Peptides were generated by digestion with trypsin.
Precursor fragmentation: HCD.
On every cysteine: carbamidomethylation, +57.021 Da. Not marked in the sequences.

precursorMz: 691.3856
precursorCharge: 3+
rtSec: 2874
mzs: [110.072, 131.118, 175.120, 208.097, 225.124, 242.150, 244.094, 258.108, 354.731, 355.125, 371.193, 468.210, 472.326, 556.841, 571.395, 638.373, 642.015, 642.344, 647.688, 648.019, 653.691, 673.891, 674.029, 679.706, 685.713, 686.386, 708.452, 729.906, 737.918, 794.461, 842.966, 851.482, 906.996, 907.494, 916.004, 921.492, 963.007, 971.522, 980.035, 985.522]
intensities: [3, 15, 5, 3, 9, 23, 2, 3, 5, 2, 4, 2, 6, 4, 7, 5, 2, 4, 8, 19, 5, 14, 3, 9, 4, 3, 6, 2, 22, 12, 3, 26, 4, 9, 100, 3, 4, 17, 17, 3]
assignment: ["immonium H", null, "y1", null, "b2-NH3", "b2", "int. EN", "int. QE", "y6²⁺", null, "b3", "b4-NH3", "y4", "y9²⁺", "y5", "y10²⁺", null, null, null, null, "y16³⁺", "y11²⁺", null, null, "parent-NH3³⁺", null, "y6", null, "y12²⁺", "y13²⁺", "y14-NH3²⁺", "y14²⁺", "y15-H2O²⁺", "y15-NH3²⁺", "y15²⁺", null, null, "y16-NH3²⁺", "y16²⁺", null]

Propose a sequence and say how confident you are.
#1 LQENLQAYRTFHVLLAR 99%